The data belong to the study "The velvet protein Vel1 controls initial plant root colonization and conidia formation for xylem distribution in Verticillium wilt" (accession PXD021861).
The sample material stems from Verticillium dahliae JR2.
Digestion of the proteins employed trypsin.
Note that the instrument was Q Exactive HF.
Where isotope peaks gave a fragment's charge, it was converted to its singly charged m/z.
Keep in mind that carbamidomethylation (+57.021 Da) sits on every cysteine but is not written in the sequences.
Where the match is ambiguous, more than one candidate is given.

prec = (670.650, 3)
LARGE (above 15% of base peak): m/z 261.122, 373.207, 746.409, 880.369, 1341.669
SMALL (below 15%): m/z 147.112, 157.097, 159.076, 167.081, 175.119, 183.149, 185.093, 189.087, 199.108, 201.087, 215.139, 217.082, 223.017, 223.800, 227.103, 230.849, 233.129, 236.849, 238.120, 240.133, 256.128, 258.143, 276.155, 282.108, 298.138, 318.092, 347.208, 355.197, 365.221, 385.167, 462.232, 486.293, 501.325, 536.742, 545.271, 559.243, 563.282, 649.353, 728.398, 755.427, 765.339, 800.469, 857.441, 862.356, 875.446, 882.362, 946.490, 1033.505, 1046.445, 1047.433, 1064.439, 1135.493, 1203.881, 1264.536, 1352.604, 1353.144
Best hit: KAFDTSDDPSAEPYLPEK
Estimated confidence: 99%
Mods: none; Chemical formula: C89H132N20O33; Matched intensity: 87%; Backbone bonds with an ion: 14 of 17; Taxon: Verticillium dahliae; Observed mass: 2008.928 Da; Order not fixed by the main ion series: K1-F3, S6-D7
Labelled peaks:
147.112 → y1
276.155 → y2
373.207 → y3
486.293 → y4
649.353 → y5
746.409 → y6
875.446 → y7
946.490 → y8
1033.505 → y9
347.208 → b3
462.232 → b4
563.282 → b5
765.339 → b7
880.369 → b8
1064.439 → b10
1135.493 → b11
1264.536 → b12
258.143 → y2-H2O
355.197 → y3-H2O
728.398 → y6-H2O
857.441 → y7-H2O
545.271 → b5-H2O
862.356 → b8-H2O
1046.445 → b10-H2O
1047.433 → b10-NH3
559.243 → b11-H2O++
157.097 → int. PS-CO
159.076 → int. SA
167.081 → int. PS-H2O
185.093 → int. PS
189.087 → int. TS
199.108 → int. EP-CO
201.087 → int. AE
217.082 → int. DT
227.103 → int. EP
233.129 → int. PY-CO
238.120 → int. PSA-H2O
256.128 → int. PSA
261.122 → int. PY
298.138 → int. AEP
318.092 → int. SDD